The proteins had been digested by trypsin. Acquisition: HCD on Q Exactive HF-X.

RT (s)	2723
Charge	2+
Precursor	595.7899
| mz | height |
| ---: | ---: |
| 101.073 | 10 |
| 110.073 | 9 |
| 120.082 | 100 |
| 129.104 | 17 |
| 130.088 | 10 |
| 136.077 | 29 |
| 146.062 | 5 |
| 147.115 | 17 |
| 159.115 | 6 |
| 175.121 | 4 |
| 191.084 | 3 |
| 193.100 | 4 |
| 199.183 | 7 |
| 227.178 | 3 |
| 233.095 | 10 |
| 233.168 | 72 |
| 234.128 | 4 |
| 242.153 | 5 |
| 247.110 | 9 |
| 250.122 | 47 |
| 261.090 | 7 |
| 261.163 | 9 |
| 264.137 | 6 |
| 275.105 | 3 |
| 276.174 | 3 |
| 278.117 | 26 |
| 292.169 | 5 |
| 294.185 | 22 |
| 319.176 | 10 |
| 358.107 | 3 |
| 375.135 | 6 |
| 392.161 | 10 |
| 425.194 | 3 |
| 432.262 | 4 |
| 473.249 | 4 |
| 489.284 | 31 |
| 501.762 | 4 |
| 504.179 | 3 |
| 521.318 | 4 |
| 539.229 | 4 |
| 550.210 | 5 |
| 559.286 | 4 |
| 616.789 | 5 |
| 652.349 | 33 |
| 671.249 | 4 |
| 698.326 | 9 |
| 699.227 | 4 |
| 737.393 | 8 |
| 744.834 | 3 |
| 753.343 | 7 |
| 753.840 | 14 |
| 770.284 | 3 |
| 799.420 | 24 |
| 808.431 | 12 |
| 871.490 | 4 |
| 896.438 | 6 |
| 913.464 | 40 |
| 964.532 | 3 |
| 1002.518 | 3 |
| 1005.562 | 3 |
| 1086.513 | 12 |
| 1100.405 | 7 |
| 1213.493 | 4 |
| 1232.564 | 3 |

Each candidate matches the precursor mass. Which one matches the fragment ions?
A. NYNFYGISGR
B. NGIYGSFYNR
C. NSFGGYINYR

A. The counts of b and y ions that match are 10 for A, 1 for B and 1 for C.

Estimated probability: 99%
Fragment annotation: 120.082: F immonium | 136.077: Y immonium | 175.121: y1 | 250.122: a2 | 261.090: b2-NH3 | 278.117: b2 | 319.176: y3 | 375.135: b3-NH3 | 392.161: b3 | 432.262: y4 | 489.284: y5 | 539.229: b4 | 652.349: y6 | 799.420: y7 | 896.438: y8-NH3 | 913.464: y8